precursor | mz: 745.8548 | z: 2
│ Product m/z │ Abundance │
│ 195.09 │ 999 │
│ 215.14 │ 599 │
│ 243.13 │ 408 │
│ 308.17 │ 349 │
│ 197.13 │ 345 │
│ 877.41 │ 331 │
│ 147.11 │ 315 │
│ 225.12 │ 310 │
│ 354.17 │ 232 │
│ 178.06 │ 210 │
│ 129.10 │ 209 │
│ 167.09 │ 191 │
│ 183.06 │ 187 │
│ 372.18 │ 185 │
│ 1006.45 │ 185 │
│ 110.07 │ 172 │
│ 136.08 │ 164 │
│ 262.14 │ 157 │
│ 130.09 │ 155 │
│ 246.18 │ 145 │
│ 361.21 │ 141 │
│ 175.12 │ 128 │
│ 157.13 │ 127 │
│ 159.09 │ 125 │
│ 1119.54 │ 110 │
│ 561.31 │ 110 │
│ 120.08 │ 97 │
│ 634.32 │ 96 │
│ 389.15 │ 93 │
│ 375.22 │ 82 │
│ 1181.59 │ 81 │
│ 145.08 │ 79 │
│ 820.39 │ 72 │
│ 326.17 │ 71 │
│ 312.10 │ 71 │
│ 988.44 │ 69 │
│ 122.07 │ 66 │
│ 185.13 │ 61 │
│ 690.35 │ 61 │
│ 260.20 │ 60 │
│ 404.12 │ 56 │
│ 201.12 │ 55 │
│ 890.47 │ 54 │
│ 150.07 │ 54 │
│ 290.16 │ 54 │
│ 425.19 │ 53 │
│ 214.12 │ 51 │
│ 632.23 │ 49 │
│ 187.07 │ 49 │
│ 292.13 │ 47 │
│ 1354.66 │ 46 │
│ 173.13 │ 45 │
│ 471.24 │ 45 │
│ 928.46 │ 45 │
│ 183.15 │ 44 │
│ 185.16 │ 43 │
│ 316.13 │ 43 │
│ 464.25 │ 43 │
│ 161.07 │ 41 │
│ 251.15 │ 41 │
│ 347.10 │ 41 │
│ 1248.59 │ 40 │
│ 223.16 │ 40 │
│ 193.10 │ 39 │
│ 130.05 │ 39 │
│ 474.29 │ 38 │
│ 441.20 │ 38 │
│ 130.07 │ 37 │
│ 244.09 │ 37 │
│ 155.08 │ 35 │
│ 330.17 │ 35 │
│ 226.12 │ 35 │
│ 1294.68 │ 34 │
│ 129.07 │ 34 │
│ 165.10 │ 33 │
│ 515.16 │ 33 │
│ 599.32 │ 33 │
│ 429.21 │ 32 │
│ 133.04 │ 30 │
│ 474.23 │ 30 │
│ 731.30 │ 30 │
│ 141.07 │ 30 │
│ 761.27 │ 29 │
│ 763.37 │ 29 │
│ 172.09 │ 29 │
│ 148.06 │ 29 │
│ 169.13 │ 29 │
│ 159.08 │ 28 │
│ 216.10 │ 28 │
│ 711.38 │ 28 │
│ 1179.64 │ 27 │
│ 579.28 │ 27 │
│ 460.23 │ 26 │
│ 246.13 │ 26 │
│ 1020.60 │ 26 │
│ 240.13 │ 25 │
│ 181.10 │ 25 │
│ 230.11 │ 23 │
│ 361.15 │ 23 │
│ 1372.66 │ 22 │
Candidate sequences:
1) ELELEGGEC[Carbamidomethyl]IDVK (prob. 99%)
Molecular formula: C62H103N15O25S
Error: -1.3 ppm
Share of listed intensity explained: 40%
Cleavages seen: 11 of 12
Residues the ladder does not order: E1-L2
Peak labels:
129.10  y1-H2O+
130.09  y1-NH3+
133.04  Imm-C(cam)
147.11  y1+
215.14  a2+
225.12  b2-H2O+
243.13  b2+
244.09  internal EGG
246.18  y2+
347.10  internal GEC[Carbamidomethyl]
354.17  b3-H2O+
361.21  y3+
372.18  b3+
389.15  internal C[Carbamidomethyl]ID
404.12  internal GGEC[Carbamidomethyl]
474.29  y4+
634.32  y5+
763.37  y6+
820.39  y7+
877.41  y8+
988.44  y9-H2O+
1006.45  y9+
1119.54  y10+
1248.59  y11+

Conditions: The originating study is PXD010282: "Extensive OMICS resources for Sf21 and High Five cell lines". Species in the dataset: Spodoptera frugiperda and Trichoplusia ni. Conditions of this sample: strain: Sf21; material: cells; extract: tryptic peptides, high pH reversed-phase prefractionated; method: MaxQuant Andromeda peak list, HCD FTMS. The proteins underwent trypsin digestion. The software merged each recognised isotope cluster into one peak at charge 1.